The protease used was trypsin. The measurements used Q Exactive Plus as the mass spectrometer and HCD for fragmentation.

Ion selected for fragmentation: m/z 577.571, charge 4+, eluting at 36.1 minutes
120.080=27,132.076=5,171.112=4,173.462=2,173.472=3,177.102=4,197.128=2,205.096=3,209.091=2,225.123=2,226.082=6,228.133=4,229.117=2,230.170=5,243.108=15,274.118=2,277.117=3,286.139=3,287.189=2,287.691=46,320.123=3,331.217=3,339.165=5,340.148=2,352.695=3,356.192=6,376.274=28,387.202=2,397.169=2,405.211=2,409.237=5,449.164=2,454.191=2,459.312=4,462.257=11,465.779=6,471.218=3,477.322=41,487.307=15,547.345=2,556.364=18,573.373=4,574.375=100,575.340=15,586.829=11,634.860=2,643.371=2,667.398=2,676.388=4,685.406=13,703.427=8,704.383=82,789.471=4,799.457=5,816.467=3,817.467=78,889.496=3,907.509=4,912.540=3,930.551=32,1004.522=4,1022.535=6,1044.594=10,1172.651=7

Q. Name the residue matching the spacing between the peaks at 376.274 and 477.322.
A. The peaks are 101.048 apart, matching threonine (T) with residue mass 101.048.

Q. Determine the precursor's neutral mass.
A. Evaluating 4 × (m/z − 1.00728) gives 2306.255 Da.

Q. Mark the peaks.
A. 376.274 [y1], 477.322 [y2], 574.375 [y3], 287.691 [y3²⁺], 907.509 [y6], 1022.535 [y7], 331.217 [b1], 462.257 [b2], 575.340 [b3], 704.383 [b4], 817.467 [b5], 930.551 [b6], 1044.594 [b7], 1172.651 [b8], 459.312 [y2-H2O], 556.364 [y3-H2O], 685.406 [y4-H2O], 889.496 [y6-H2O], 1004.522 [y7-H2O], 799.457 [b5-H2O], 912.540 [b6-H2O], 547.345 [a3], 676.388 [a4], 789.471 [a5], 177.102 [internal-GF-CO], 205.096 [internal-GF], 228.133 [internal-LN], 229.117 [internal-LD], 243.108 [internal-NQ], 277.117 [internal-FE], 286.139 [internal-LDG], 320.123 [internal-DGF], 356.192 [internal-LNQ], 449.164 [internal-DGFE], 471.218 [internal-NQLD], 120.080 [imm(F)], 230.170 [cleaved tag]

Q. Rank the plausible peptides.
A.
1. [TMT6plex]-TMLELLNQLDGFEPTK[TMT6plex] (very strong)

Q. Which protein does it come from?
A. 26S proteasome regulatory subunit 8 homolog (CTHT_0007690, G0RYS1, Chaetomium thermophilum), residues 255 to 270.